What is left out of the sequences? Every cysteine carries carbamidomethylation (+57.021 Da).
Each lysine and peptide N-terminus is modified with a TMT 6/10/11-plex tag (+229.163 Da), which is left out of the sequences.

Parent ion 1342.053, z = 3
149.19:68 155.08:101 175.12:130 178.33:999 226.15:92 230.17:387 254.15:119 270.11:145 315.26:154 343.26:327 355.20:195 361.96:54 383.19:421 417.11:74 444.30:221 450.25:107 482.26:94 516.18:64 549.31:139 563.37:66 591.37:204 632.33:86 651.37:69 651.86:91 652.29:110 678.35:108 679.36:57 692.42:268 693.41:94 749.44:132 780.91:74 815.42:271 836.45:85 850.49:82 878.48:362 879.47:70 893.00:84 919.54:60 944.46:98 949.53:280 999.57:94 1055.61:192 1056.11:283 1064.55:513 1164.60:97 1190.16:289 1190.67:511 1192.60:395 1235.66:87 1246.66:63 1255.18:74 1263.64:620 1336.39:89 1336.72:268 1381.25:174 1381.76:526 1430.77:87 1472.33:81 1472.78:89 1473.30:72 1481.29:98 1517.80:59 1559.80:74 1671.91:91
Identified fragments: 155.08: internal PG, 175.12: y(1), 230.17: tag ion, 254.15: internal PGV, 270.11: internal PGD, 315.26: a(1), 343.26: b(1), 383.19: internal PGVE, 444.30: b(2), 450.25: y(3), 482.26: internal PGDIV, 549.31: y(4), 563.37: a(3), 591.37: b(3), 651.37: y(8)(2+), 678.35: y(5), 692.42: b(4), 749.44: b(5), 815.42: y(6), 836.45: y(11)(2+), 850.49: a(6), 878.48: b(6), 893.00: y(12)(2+), 944.46: y(7), 949.53: b(7), 1055.61: y(15)(2+), 1056.11: y(15)(2+) 13C, 1064.55: b(8), 1190.16: y(18)(2+), 1190.67: y(18)(2+) 13C, 1192.60: b(9), 1263.64: b(10), 1336.39: precursor-17(3+), 1336.72: precursor-17(3+) 13C, 1381.25: y(22)(2+), 1381.76: y(22)(2+) 13C, 1430.77: y(9), 1671.91: y(11)
First choice: ITFTGEADQAPGVEPGDIVLLLQEKEHEVFQR
Est. probability: 99%
PTMs: only the fixed ones
Calculated monoisotopic mass: 4023.1359 Da
Intensity explained: 73%
Source protein: DnaJ homolog subfamily A member 2 (DNAJA2, O60884)
Residues: 231-262
Residues whose order the peaks leave open: P11-E14, P15-D17, I18-L20, L22-Q23, F30-Q31

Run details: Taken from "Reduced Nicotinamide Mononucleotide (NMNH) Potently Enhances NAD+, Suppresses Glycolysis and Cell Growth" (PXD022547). organism=Homo sapiens. Recorded for this sample: material: cultured cells. Peptides were produced with trypsin as the protease. The peptide ions were fragmented by HCD; the mass spectrometer was Orbitrap Fusion Lumos.